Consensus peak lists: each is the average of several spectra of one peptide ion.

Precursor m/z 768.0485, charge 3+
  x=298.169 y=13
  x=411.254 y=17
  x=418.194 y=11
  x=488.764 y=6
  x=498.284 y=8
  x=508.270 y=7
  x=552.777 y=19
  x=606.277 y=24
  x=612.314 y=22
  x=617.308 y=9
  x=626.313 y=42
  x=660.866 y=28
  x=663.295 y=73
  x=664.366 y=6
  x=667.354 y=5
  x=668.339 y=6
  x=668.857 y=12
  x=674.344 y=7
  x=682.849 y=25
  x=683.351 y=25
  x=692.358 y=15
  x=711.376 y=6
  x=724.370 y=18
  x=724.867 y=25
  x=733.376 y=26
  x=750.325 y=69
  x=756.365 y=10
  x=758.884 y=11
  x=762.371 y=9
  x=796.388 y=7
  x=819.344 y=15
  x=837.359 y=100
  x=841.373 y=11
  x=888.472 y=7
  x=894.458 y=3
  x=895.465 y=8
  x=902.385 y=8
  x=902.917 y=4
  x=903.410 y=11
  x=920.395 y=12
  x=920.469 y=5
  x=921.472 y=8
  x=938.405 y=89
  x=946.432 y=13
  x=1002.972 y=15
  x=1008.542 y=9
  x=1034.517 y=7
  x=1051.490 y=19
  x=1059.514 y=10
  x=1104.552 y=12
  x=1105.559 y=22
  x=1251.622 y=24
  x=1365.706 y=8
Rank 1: SPILSGHPVSEFLTSSGTSGGER 0.99
Modified residues: none
Calculated monoisotopic mass: 2301.1237 Da
Intensity explained: 78%
Bonds covered: 14 of 22
Stretches of unproven order: S1-P2, G6-H7, P8-V9, S10-E11, T18-S19, G20-R23
Fragment annotation:
  x=298.169 y=13 = b3
  x=411.254 y=17 = b4
  x=418.194 y=11 = y4
  x=488.764 y=6 = none
  x=498.284 y=8 = b5
  x=508.270 y=7 = none
  x=552.777 y=19 = b11++
  x=606.277 y=24 = y6
  x=612.314 y=22 = none
  x=617.308 y=9 = b12-H2O++
  x=626.313 y=42 = b12++
  x=660.866 y=28 = none
  x=663.295 y=73 = y7
  x=664.366 y=6 = a7
  x=667.354 y=5 = none
  x=668.339 y=6 = none
  x=668.857 y=12 = none
  x=674.344 y=7 = b7-H2O
  x=682.849 y=25 = b13++
  x=683.351 y=25 = b13++ M+1
  x=692.358 y=15 = b7
  x=711.376 y=6 = none
  x=724.370 y=18 = b14-H2O++
  x=724.867 y=25 = b14-H2O++ M+1
  x=733.376 y=26 = b14++
  x=750.325 y=69 = y8
  x=756.365 y=10 = none
  x=758.884 y=11 = none
  x=762.371 y=9 = prec-NH3+++
  x=796.388 y=7 = none
  x=819.344 y=15 = y9-H2O
  x=837.359 y=100 = y9
  x=841.373 y=11 = none
  x=888.472 y=7 = b9
  x=894.458 y=3 = none
  x=895.465 y=8 = none
  x=902.385 y=8 = none
  x=902.917 y=4 = y18++
  x=903.410 y=11 = none
  x=920.395 y=12 = y10-H2O
  x=920.469 y=5 = none
  x=921.472 y=8 = none
  x=938.405 y=89 = y10
  x=946.432 y=13 = y19++
  x=1002.972 y=15 = y20++
  x=1008.542 y=9 = none
  x=1034.517 y=7 = none
  x=1051.490 y=19 = y11
  x=1059.514 y=10 = y21++
  x=1104.552 y=12 = b11
  x=1105.559 y=22 = none
  x=1251.622 y=24 = b12
  x=1365.706 y=8 = none

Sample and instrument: The biological source of the sample is Zea mays. Method used for fragmentation: CID.